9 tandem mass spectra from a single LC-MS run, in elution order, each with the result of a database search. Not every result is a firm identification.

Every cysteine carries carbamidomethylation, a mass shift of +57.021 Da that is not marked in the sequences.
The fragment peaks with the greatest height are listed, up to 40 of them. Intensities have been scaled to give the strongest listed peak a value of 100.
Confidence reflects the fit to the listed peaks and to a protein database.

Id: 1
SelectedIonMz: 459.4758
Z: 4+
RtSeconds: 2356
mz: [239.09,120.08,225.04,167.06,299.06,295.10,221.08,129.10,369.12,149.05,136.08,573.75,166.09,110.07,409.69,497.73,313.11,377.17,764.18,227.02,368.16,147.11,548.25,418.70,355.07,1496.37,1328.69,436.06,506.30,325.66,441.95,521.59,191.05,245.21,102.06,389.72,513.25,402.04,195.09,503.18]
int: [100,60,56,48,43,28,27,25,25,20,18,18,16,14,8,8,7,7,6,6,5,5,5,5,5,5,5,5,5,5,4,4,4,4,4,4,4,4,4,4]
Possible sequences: {"KYTLFSTSAEGHNHSR": "probable, 90%"}
Peak labels:
  102.06 immonium E
  110.07 immonium H
  120.08 immonium F
  136.08 immonium Y
  325.66 y(5)^2
  409.69 y(7)-18^2
  418.70 y(7)^2
  497.73 y(9)^2
  506.30 b(4)
  513.25 y(4)
  548.25 y(10)^2

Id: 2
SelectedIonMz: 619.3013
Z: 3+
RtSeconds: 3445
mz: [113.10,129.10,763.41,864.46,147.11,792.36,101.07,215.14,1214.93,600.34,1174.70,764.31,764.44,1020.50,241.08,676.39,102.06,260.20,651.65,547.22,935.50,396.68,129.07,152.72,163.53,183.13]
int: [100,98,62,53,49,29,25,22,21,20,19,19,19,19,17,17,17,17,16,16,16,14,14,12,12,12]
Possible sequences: {"M(ox)KDSSVQEATSTSDILK": "probable, 90%"}
Peak labels:
  101.07 immonium Q
  102.06 immonium E
  129.10 y(1)-18
  147.11 y(1)
  260.20 y(2)
  396.68 b(7)^2
  547.22 b(5)-18
  676.39 y(6)
  763.41 y(7)
  792.36 b(7)
  864.46 y(8)
  935.50 y(9)

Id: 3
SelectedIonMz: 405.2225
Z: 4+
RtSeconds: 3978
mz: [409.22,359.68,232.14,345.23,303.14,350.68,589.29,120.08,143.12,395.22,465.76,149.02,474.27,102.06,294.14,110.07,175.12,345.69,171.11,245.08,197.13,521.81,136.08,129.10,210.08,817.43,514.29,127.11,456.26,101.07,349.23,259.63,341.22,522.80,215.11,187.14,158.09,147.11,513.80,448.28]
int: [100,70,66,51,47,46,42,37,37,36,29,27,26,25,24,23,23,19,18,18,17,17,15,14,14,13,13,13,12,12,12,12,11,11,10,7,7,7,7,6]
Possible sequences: {"HATAHSLVLVDELGR": "confident, 99%"}
Peak labels:
  102.06 immonium E
  110.07 immonium H
  143.12 LG-28 internal
  158.09 y(1)-17
  171.11 LG internal
  175.12 y(1)
  215.11 y(2)-17
  232.14 y(2)
  245.08 DE internal
  259.63 b(5)^2
  294.14 b(6)-18^2
  303.14 b(6)^2
  345.23 y(3)
  350.68 b(7)-18^2
  359.68 b(7)^2
  409.22 b(8)^2
  456.26 y(4)-18
  465.76 b(9)^2
  474.27 y(4)
  589.29 y(5)
  817.43 b(8)

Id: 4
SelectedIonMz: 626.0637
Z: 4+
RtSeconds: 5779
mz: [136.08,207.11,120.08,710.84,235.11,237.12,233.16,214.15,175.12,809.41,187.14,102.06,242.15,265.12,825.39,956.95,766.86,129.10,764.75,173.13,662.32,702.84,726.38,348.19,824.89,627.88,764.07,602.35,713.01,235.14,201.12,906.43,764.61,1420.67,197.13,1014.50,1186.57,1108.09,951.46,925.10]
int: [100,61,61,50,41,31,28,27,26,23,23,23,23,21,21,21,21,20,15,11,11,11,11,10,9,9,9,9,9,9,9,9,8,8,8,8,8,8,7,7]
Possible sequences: {"AYIQITYVEPHFDTYELKDR": "probable, 90%"}
Peak labels:
  102.06 immonium E
  120.08 immonium F
  136.08 immonium Y
  175.12 y(1)
  207.11 a(2)
  214.15 IQ-28 internal
  235.11 b(2)
  237.12 TY-28 internal
  242.15 IQ internal
  265.12 TY internal
  348.19 b(3)
  662.32 y(10)^2
  710.84 y(11)^2
  766.86 y(12)-17^2
  824.89 y(13)^2
  906.43 y(14)^2
  956.95 y(15)^2
  1186.57 y(9)
  1420.67 y(11)

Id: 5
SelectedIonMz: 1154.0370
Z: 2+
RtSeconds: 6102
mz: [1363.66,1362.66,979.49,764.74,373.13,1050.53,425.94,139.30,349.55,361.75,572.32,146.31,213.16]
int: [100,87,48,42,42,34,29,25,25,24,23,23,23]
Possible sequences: {"NEELEGCIPNTAPDICIAYK": "possible, 60%"}
Peak labels:
  373.13 b(3)
  979.49 y(8)
  1050.53 y(9)
  1362.66 y(12)
  1363.66 y(12)+i

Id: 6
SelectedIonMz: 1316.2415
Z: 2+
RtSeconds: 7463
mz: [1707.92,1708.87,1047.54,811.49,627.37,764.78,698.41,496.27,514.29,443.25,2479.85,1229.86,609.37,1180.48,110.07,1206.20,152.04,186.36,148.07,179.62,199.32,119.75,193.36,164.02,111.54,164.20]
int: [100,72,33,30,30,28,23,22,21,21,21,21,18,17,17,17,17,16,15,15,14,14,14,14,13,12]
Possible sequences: {"EVTLALLALPEAHLLTQQGTQSLGK": "probable, 90%"}
Peak labels:
  110.07 immonium H
  443.25 b(4)
  496.27 b(5)-18
  514.29 b(5)
  609.37 b(6)-18
  627.37 b(6)
  811.49 b(8)
  1047.54 y(10)
  1707.92 y(16)

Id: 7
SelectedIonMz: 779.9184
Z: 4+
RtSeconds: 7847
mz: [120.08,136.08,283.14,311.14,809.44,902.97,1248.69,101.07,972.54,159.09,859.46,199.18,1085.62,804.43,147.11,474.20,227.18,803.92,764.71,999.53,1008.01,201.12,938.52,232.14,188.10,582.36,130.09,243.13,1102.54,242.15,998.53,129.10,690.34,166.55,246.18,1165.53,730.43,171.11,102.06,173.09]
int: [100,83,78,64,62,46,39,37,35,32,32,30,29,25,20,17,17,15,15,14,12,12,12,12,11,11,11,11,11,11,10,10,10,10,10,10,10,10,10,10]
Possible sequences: {"LLQNILDAGFQVPTPIQM(ox)QAIPVMLHGR": "probable, 85%"}
Peak labels:
  101.07 immonium Q
  120.08 immonium F
  199.18 a(2)
  227.18 b(2)
  232.14 y(2)
  582.36 b(5)
  690.34 y(12)-17^2
  803.92 y(14)^2
  809.44 y(7)
  902.97 y(16)^2
  938.52 b(9)
  1085.62 b(10)

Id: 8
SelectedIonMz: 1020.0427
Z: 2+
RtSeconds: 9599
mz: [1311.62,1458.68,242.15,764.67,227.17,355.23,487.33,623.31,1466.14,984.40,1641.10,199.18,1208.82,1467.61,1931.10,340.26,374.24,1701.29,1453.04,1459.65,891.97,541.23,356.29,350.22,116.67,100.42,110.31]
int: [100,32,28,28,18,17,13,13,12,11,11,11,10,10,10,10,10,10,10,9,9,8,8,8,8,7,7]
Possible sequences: {"LLLQLFPELFSDVDFSR": "probable, 90%"}
Peak labels:
  199.18 a(2)
  227.17 b(2)
  242.15 LQ internal
  340.26 b(3)
  355.23 LLQ internal
  623.31 y(5)
  1311.62 y(11)
  1458.68 y(12)

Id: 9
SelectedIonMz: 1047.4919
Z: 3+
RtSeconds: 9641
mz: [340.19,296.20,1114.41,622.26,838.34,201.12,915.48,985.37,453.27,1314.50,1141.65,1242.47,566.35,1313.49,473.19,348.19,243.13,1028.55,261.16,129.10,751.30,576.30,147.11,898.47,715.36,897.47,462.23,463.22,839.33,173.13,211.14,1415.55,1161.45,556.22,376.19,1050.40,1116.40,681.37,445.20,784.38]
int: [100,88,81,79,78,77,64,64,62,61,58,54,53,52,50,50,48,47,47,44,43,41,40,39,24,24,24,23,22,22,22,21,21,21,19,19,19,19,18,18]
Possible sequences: {"ISIFDPLEIILEDDLTAQEM(ox)SECNSNK": "confident, 99%"}
Peak labels:
  129.10 y(1)-18
  147.11 y(1)
  173.13 a(2)
  201.12 b(2)
  211.14 PL internal
  243.13 LE internal
  261.16 y(2)
  296.20 b(3)-18
  340.19 PLE internal
  348.19 y(3)
  376.19 IFD internal
  445.20 y(4)-17
  453.27 PLEI internal
  462.23 y(4)
  463.22 SIFD internal
  473.19 LEDD internal
  566.35 PLEII internal
  576.30 b(5)
  622.26 y(5)
  751.30 y(6)
  838.34 y(7)
  897.47 b(8)-18
  915.48 b(8)
  985.37 y(8)
  1028.55 b(9)
  1114.41 y(9)
  1141.65 b(10)
  1242.47 y(10)
  1313.49 y(11)
  1314.50 y(11)+i

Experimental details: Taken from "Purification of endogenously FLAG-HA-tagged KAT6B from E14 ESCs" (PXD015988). This sample is of Mus musculus origin. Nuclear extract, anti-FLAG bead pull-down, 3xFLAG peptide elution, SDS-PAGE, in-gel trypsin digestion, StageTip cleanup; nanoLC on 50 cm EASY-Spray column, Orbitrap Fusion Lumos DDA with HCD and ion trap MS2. Experimental condition: strain: E14 embryonic stem cells; material: nuclear extract; genotype: endogenous N-terminal FLAG-HA-tagged Kat6b; treatment: FLAG affinity purification, bait KAT6B; extract: anti-FLAG pull-down eluate, in-gel trypsin digest. Proteolysis was carried out with trypsin. Instrument: Orbitrap Fusion Lumos; fragmentation: HCD.